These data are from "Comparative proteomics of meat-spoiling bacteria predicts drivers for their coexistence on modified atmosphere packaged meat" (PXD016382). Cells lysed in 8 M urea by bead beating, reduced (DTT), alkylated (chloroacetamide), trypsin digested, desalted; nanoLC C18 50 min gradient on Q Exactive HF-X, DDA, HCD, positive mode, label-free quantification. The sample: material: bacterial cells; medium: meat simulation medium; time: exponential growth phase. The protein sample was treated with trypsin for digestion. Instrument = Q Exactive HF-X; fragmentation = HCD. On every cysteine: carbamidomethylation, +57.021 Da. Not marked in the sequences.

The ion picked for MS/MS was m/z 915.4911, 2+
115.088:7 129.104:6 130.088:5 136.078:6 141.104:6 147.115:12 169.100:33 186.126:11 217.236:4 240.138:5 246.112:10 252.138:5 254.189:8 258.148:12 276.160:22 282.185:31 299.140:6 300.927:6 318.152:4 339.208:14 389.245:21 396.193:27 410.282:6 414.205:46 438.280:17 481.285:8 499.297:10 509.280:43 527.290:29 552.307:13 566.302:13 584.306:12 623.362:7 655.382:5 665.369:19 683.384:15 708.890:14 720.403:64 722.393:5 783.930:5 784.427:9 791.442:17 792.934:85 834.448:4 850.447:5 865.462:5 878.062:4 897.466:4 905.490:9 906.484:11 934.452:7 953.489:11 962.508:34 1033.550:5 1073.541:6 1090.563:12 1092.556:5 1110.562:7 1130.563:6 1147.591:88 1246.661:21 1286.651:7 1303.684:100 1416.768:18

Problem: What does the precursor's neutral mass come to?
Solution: It comes to 1828.968 Da, via (m/z − 1.00728) × 2.

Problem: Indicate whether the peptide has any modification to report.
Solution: No modification to report.

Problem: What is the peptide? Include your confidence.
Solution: SGTPAIGVGQGNAPAYIEK
Estimated confidence: 99%

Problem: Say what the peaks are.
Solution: y1 = 147.115, y2 = 276.160, y3 = 389.245, y4 = 552.307, y6 = 720.403, y7 = 791.442, y8 = 905.490, y9 = 962.508, y10 = 1090.563, y11 = 1147.591, y12 = 1246.661, y13 = 1303.684, y14 = 1416.768, y14++ = 708.890, y16++ = 792.934, b3 = 246.112, b5 = 414.205, b6 = 527.290, b8 = 683.384, b13 = 1110.562, y1-H2O = 129.104, y1-NH3 = 130.088, y2-H2O = 258.148, y10-NH3 = 1073.541, y11-NH3 = 1130.563, y13-NH3 = 1286.651, y16-H2O++ = 783.930, y16-NH3++ = 784.427, y17-H2O++ = 834.448, b5-H2O = 396.193, b6-H2O = 509.280, b7-H2O = 566.302, b8-H2O = 665.369, b9-H2O = 722.393, b10-H2O = 850.447, b13-H2O = 1092.556, a6 = 499.297, prec-H2O++ = 906.484, int. PA-CO = 141.104, int. PA = 169.100, int. APA = 240.138, int. PAI = 282.185, int. PAIG = 339.208, int. PAIGV = 438.280, imm(Y) = 136.078

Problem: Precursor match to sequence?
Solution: The theoretical value, m/z 915.4732, yields a relative error of +19.5 ppm.

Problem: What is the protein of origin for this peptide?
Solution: Acetaldehyde dehydrogenase (BTBSAS_20015, A0A1D2LUF8, Brochothrix thermosphacta), residues 207 to 225.